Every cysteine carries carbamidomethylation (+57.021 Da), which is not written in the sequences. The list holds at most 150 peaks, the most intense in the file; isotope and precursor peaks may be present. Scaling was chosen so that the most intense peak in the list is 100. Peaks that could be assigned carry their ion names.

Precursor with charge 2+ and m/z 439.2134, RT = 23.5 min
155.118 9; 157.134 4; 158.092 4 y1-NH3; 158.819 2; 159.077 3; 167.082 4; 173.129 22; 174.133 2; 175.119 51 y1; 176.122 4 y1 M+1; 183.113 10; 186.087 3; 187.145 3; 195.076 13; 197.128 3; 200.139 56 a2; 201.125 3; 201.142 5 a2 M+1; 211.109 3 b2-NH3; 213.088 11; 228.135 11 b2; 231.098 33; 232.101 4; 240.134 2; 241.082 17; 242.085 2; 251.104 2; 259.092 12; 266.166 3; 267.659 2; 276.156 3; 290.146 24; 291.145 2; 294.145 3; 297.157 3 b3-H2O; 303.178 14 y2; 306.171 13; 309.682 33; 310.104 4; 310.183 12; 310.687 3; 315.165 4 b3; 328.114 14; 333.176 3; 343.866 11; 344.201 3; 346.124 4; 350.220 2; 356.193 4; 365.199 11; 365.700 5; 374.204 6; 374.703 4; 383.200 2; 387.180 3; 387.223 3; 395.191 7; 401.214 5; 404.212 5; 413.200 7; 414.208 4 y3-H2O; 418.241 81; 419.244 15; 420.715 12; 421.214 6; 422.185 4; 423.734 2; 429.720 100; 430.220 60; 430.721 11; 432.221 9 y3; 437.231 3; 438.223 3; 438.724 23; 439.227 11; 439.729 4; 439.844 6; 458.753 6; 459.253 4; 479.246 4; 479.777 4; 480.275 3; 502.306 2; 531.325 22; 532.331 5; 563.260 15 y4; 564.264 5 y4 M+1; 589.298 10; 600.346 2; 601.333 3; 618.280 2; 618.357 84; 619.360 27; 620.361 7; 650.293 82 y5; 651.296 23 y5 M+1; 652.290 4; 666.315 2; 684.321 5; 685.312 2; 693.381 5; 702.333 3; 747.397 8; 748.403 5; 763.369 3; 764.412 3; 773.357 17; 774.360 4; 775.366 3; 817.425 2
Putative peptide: NLSMEQR (99%)
Modifications: none | Chemical formula: C34H60N12O13S | Mass error: -0.1 ppm | Intensity explained: 23% | Backbone bonds with an ion: 5 of 6 | Protein: 3-isopropylmalate dehydratase large subunit (leuC, O67078) | Position in protein: 204-210 | Protein's organism: Aquifex aeolicus | Order taken from the database: N1-L2

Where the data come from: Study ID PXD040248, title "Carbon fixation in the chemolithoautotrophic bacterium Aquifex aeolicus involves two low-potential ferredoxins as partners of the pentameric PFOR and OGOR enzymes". The origin of the sample is Aquifex aeolicus. Cells lysed, total soluble and membrane proteins solubilised in 5% SDS, trypsin digested on S-Trap micro columns; nano-LC C18 (EASY-spray) on Q Exactive Plus, top-10 data-dependent acquisition, Proteome Discoverer/Sequest search. Conditions of this sample: strain: VF5; material: cells; medium: SME mineral medium with H2/CO2 and thiosulfate; time: late exponential phase; extract: soluble fraction. The digestion used trypsin. Dissociation method: HCD.